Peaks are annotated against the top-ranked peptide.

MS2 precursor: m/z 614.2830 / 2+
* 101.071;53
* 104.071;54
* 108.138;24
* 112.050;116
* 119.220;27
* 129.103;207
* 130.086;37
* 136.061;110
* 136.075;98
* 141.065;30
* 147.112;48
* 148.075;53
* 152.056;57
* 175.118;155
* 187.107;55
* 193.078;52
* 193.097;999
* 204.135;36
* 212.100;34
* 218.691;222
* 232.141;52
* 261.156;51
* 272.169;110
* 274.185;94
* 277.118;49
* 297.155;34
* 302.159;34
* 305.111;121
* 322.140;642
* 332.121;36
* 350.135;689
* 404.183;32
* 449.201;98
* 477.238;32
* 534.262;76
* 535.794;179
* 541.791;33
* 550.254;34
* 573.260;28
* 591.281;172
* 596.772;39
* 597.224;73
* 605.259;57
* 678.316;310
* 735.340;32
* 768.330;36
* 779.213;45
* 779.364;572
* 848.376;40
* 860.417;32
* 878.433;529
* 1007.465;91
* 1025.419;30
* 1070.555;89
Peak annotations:
m/z 136.075: immonium Y
m/z 175.118: y1
m/z 193.097: a1
m/z 322.140: a2
m/z 332.121: b2-H2O
m/z 350.135: b2
m/z 449.201: b3
m/z 477.238: y5
m/z 534.262: y6
m/z 550.254: b4
m/z 591.281: y7
m/z 678.316: y8
m/z 779.364: y9
m/z 860.417: y10-H2O
m/z 878.433: y10
m/z 1007.465: y11
First choice: (+57.02)-YEVTSGGGGTSR
Probability correct: 65%
Could also be: YE(+57.02)VTSGGGGTSR [15%]
Observed mass: 1226.551 Da

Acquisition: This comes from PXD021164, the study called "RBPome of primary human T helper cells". The sample originates from Homo sapiens. Conditions of this sample: material: CD4+ T helper cells (TH0 culture); treatment: UV crosslinking; extract: oligo-dT RNA interactome capture eluate, RNase treated. Protease for the digest: trypsin. MS2 spectra: HCD, acquired on Q Exactive HF.